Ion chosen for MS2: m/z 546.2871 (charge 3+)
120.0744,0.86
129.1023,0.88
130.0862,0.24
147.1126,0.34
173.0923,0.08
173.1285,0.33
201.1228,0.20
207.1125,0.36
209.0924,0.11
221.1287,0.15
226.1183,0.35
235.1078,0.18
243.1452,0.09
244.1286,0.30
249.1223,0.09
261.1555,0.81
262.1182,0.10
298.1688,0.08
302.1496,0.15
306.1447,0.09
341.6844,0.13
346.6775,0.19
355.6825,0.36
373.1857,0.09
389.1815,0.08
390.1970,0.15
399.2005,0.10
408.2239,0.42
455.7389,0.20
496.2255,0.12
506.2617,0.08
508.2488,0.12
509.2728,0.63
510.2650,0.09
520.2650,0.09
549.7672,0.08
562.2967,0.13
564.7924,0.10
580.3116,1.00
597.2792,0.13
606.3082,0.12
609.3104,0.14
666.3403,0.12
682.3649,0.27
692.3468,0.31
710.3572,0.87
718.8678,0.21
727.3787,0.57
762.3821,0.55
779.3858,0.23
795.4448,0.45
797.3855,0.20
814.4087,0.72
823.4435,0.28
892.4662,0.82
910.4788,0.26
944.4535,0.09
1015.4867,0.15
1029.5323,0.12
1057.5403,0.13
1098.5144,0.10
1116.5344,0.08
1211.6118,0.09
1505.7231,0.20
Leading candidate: ISHRDTLSFATFNK
Match confidence: confident, 99%
Formula: C73H113N21O22; Monoisotopic mass: 1635.8369 Da; Intensity explained: 79%; Backbone bonds with an ion: 11 of 13; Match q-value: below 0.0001; Observed mass: 1635.839 Da
Labelled peaks:
120.0744,0.86 = unknown
129.1023,0.88 = y1-18
130.0862,0.24 = y1-17
147.1126,0.34 = y1
173.0923,0.08 = int. AT
173.1285,0.33 = a2
201.1228,0.20 = b2
207.1125,0.36 = int. SF-28
209.0924,0.11 = unknown
221.1287,0.15 = int. TF-28
226.1183,0.35 = unknown
235.1078,0.18 = int. SF
243.1452,0.09 = y2-18
244.1286,0.30 = y2-17
249.1223,0.09 = int. TF
261.1555,0.81 = y2
262.1182,0.10 = int. FN
298.1688,0.08 = unknown
302.1496,0.15 = unknown
306.1447,0.09 = int. SFA
341.6844,0.13 = unknown
346.6775,0.19 = b6-18^2+
355.6825,0.36 = b6^2+
373.1857,0.09 = int. RDT
389.1815,0.08 = unknown
390.1970,0.15 = unknown
399.2005,0.10 = unknown
408.2239,0.42 = y3
455.7389,0.20 = b8^2+
496.2255,0.12 = int. SHRD
506.2617,0.08 = y9-17^2+
508.2488,0.12 = unknown
509.2728,0.63 = y4
510.2650,0.09 = unknown
520.2650,0.09 = b9-18^2+
549.7672,0.08 = unknown
562.2967,0.13 = y5-18
564.7924,0.10 = b10^2+
580.3116,1.00 = y5
597.2792,0.13 = unknown
606.3082,0.12 = b11-18^2+
609.3104,0.14 = b5
666.3403,0.12 = unknown
682.3649,0.27 = a6
692.3468,0.31 = b6-18
710.3572,0.87 = b6
718.8678,0.21 = y12^2+
727.3787,0.57 = y6
762.3821,0.55 = y13^2+
779.3858,0.23 = unknown
795.4448,0.45 = a7
797.3855,0.20 = y7-17
814.4087,0.72 = y7
823.4435,0.28 = b7
892.4662,0.82 = b8-18
910.4788,0.26 = b8
944.4535,0.09 = unknown
1015.4867,0.15 = unknown
1029.5323,0.12 = unknown
1057.5403,0.13 = b9
1098.5144,0.10 = unknown
1116.5344,0.08 = unknown
1211.6118,0.09 = b11-18
1505.7231,0.20 = unknown

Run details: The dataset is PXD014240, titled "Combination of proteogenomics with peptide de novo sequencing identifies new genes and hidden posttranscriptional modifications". Taxonomy: Sordaria macrospora. The sample: strain: R19027 (wild type); genotype: wild type; genome: PRJNA391581; material: mycelium; time: 7 days; medium: BMM liquid medium; method: trypsin digestion, pH 8. Protease used: trypsin.